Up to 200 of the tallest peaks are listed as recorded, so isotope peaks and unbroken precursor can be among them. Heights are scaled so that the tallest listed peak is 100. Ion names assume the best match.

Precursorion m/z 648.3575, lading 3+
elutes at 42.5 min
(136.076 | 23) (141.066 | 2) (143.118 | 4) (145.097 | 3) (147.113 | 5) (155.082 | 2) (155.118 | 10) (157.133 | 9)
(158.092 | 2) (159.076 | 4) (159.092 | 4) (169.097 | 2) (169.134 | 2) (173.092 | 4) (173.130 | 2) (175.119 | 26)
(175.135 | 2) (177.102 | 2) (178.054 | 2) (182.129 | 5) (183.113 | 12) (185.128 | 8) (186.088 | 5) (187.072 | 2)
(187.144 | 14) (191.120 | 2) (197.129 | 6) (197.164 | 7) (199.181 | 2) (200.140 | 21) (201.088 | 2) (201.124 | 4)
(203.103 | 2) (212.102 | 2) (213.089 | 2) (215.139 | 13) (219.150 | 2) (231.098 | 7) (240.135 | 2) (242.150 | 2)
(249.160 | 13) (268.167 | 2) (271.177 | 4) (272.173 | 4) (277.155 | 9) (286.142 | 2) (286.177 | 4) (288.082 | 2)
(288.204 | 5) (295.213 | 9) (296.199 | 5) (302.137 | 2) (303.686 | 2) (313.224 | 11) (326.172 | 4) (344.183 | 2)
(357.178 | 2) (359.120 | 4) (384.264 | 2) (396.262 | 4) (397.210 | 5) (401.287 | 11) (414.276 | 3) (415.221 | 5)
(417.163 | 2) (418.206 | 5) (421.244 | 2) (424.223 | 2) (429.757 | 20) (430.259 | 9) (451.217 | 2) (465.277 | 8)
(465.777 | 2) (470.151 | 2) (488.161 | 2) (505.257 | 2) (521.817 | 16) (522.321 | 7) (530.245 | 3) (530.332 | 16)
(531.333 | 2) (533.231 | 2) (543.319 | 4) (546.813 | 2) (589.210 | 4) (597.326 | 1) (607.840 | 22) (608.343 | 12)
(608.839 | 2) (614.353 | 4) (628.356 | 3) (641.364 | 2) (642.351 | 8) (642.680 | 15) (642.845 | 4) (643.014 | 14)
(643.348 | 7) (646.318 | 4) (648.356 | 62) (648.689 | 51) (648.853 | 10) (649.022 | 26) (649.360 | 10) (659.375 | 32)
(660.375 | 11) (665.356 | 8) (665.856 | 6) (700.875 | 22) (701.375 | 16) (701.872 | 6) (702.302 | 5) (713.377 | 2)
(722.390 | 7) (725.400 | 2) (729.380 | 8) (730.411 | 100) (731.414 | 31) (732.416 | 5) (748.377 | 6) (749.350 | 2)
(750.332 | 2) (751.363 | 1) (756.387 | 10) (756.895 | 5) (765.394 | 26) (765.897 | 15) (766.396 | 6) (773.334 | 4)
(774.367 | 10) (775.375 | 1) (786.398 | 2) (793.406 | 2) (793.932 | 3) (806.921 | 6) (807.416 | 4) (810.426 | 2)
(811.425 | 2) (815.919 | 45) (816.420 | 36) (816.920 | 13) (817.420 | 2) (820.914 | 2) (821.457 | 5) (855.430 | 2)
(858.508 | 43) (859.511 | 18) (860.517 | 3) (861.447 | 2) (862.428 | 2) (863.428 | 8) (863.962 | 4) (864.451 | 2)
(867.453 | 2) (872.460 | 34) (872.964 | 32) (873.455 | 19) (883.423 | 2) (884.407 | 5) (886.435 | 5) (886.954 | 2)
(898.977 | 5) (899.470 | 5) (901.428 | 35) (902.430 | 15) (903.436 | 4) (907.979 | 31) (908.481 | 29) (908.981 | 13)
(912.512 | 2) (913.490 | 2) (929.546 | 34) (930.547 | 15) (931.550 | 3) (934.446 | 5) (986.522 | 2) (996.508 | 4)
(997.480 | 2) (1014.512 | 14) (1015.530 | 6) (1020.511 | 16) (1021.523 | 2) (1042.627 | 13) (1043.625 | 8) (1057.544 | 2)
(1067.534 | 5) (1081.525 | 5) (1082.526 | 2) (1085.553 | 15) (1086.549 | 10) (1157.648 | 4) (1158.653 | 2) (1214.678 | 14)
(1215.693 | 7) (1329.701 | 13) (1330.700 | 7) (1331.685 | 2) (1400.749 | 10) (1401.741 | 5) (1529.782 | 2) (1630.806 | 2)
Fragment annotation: [(175.12, "y1 +R"), (288.20, "y2 +L"), (401.29, "y3 +L"), (530.33, "y4 +E"), (659.38, "y5 +E"), (730.41, "y6 +A"), (858.51, "y7 +K"), (429.76, "y7++"), (929.55, "y8 +A"), (465.28, "y8++"), (1042.63, "y9 +L"), (521.82, "y9++"), (1157.65, "y10 +D"), (1214.68, "y11 +G"), (607.84, "y11++"), (1329.70, "y12 +D"), (665.36, "y12++"), (1400.75, "y13 +A"), (700.88, "y13++"), (1529.78, "y14 +E"), (765.39, "y14++"), (815.92, "y15++ +T"), (872.46, "y16++ +L"), (907.98, "y17++ +A"), (200.14, "b2 +KA"), (313.22, "b3 +L"), (414.28, "b4 +T"), (543.32, "b5 +E"), (614.35, "b6 +A"), (729.38, "b7 +D"), (786.40, "b8 +G"), (901.43, "b9 +D"), (451.22, "b9++"), (1014.51, "b10 +L"), (1085.55, "b11 +A"), (642.85, "b13++ +KA"), (158.09, "y1-NH3"), (271.18, "y2-NH3"), (384.26, "y3-NH3"), (641.36, "y5-H2O"), (713.38, "y6-NH3"), (421.24, "y7-NH3++"), (912.51, "y8-NH3"), (756.39, "y14-H2O++"), (806.92, "y15-H2O++"), (898.98, "y17-H2O++"), (182.13, "b2-H2O"), (183.11, "b2-NH3"), (295.21, "b3-H2O"), (296.20, "b3-NH3"), (396.26, "b4-H2O"), (597.33, "b6-NH3"), (883.42, "b9-H2O"), (884.41, "b9-NH3"), (996.51, "b10-H2O"), (997.48, "b10-NH3"), (1067.53, "b11-H2O"), (986.52, "a10"), (642.35, "precursor-H2O+++"), (642.68, "precursor-NH3+++"), (648.36, "precursor+++"), (157.13, "int. AL-CO"), (159.08, "int. AD-CO"), (173.09, "int. EA-CO"), (185.13, "int. AL"), (187.07, "int. AD"), (187.14, "int. LT-CO"), (197.13, "int. LT-H2O"), (201.09, "int. EA"), (203.10, "int. TE-CO"), (213.09, "int. TE-H2O"), (215.14, "int. LT"), (231.10, "int. TE"), (268.17, "int. ALT-H2O"), (286.14, "int. GDL"), (286.18, "int. ALT"), (288.08, "int. DGD"), (302.14, "int. TEA"), (326.17, "int. LTE-H2O"), (344.18, "int. LTE"), (357.18, "int. GDLA"), (359.12, "int. ADGD"), (415.22, "int. ALTE"), (417.16, "int. TEAD"), (430.26, "y7++ iso1"), (465.78, "y8++ iso1"), (522.32, "y9++ iso1"), (531.33, "y4 iso1"), (608.34, "y11++ iso1"), (608.84, "y11++ iso2"), (643.01, "precursor-NH3+++ iso1"), (643.35, "precursor-NH3+++ iso2"), (648.69, "precursor+++ iso1"), (649.02, "precursor+++ iso2"), (649.36, "precursor+++ iso3"), (660.38, "y5 iso1"), (665.86, "y12++ iso1"), (701.38, "y13++ iso1"), (701.87, "y13++ iso2"), (731.41, "y6 iso1"), (732.42, "y6 iso2"), (756.90, "y14-H2O++ iso1"), (765.90, "y14++ iso1"), (766.40, "y14++ iso2"), (807.42, "y15-H2O++ iso1"), (816.42, "y15++ iso1"), (816.92, "y15++ iso2"), (817.42, "y15++ iso3"), (859.51, "y7 iso1"), (860.52, "y7 iso2"), (872.96, "y16++ iso1"), (902.43, "b9 iso1"), (903.44, "b9 iso2"), (908.48, "y17++ iso1"), (908.98, "y17++ iso2"), (930.55, "y8 iso1"), (931.55, "y8 iso2"), (1043.63, "y9 iso1"), (1086.55, "b11 iso1"), (1158.65, "y10 iso1"), (1330.70, "y12 iso1"), (1401.74, "y13 iso1")]
Possible identities: {"KALTEADGDLAKAEELLR": 0.99}
Modified residues: none | Calculated mass: 1942.0371 Da | Share of listed intensity explained: 82% | Cleavages seen: 17 of 17 | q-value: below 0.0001 | Observed mass: 1942.051 Da | Order not shown by the fragments: none

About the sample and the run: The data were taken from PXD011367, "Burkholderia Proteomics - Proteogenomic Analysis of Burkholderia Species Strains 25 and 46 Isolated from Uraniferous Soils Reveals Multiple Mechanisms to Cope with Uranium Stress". The sample was obtained from Burkholderia sp. H5.7(2011). Cleavage enzyme: trypsin. Recorded on Q Exactive.